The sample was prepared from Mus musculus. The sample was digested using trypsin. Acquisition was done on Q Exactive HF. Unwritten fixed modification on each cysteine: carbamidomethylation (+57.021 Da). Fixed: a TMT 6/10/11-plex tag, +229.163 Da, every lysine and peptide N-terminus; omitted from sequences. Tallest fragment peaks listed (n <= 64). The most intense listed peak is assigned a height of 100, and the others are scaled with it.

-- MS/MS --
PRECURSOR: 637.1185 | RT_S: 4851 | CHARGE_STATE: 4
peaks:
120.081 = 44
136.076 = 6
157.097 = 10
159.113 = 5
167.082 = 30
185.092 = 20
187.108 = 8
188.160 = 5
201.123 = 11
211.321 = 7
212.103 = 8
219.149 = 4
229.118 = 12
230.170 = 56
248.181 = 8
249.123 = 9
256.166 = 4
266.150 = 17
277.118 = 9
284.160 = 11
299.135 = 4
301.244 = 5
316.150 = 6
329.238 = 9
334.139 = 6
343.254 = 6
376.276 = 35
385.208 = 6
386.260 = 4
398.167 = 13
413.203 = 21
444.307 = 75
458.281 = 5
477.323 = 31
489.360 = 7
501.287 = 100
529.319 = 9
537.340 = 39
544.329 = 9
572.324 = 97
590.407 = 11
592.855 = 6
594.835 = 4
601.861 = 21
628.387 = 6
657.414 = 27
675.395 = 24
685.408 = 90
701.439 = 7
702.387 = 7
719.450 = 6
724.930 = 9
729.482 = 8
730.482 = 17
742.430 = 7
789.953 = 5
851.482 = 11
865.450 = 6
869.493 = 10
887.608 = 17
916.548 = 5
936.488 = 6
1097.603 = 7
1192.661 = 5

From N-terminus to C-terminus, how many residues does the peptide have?
Length: 18 residues.

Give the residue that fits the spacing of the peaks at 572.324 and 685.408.
The gap comes to 113.084. The residue that fits is leucine or isoleucine (L/I), residue mass 113.084.

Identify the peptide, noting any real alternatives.
VGDAIPSVEVFEGEPGKK
Certainty: high
Not ruled out: none in contention

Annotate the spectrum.
120.081 imm(F), 157.097 int(PS-CO), 159.113 int(SV-CO), 167.082 int(PS-H2O), 185.092 int(PS), 187.108 int(SV), 201.123 int(VE-CO), 229.118 int(VE), 230.170 tag ion, 249.123 int(FE-CO), 266.150 int(PSV-H2O), 277.118 int(FE), 284.160 int(PSV), 301.244 a1, 316.150 int(SVE), 329.238 b1, 334.139 int(FEG), 376.276 y1, 386.260 b2, 413.203 int(PSVE), 444.307 y4^2, 501.287 b3, 537.340 y6^2, 544.329 a4, 572.324 b4, 592.855 y7-H2O^2, 601.861 y7^2, 657.414 a5, 675.395 y8^2, 685.408 b5, 724.930 y9^2, 851.482 b7-H2O, 869.493 b7, 887.608 y4, 1097.603 b9

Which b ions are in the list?
b1, b2, b3, b4, b5, b7 and b9.

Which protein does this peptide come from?
Peroxiredoxin-5, mitochondrial (Prdx5, P99029), residues 54 to 71.